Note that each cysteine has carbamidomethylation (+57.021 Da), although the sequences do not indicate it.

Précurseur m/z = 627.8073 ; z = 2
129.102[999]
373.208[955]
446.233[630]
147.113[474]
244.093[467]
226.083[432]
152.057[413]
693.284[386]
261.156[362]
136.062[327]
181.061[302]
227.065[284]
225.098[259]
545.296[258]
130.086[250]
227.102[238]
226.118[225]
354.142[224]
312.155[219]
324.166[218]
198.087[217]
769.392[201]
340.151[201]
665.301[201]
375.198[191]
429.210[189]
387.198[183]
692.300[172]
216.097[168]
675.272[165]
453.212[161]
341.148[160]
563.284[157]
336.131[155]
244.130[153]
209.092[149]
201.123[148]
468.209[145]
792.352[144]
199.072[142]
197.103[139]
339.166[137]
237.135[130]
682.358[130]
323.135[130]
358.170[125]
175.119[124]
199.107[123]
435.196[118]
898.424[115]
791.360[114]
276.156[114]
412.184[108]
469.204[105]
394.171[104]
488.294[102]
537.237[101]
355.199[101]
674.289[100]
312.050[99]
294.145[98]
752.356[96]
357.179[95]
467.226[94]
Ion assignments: 129.102 -> y1-H2O; 446.233 -> y4; 147.113 -> y1; 244.093 -> b2; 226.083 -> b2-H2O; 693.284 -> b6-NH3; 261.156 -> y2; 227.065 -> b2-NH3; 225.098 -> int SH; 545.296 -> y5; 130.086 -> y1-NH3; 354.142 -> int ESH; 324.166 -> int SHV; 769.392 -> y7; 340.151 -> b3-NH3; 375.198 -> y3; 429.210 -> y4-NH3; 692.300 -> b6-H2O; 216.097 -> a2; 336.131 -> int ESH-H2O; 244.130 -> y2-NH3; 468.209 -> b4-H2O; 792.352 -> b7-NH3; 197.103 -> int SH-CO; 339.166 -> b3-H2O; 237.135 -> int HV; 682.358 -> y6; 358.170 -> y3-NH3; 898.424 -> y8; 791.360 -> b7-H2O; 752.356 -> y7-NH3; 357.179 -> b3; 467.226 -> int IESH
Putative peptide: QDIESHVANNK, 99%
Formula: C51H83N17O20
Precursor error: +0.0 ppm
Cleavages seen: 9 of 10
Observed mass: 1253.600 Da
Residues whose order the peaks leave open: Q1-D2

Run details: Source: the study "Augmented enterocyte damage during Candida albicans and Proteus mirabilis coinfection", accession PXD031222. The study's record names Candida albicans and Proteus mirabilis HI4320. The sample: strain: HI4320; medium: KBM cell culture medium; treatment: none (unconditioned medium); time: 5 h. Peptides were generated by digestion with trypsin. Which instrument? Q Exactive HF.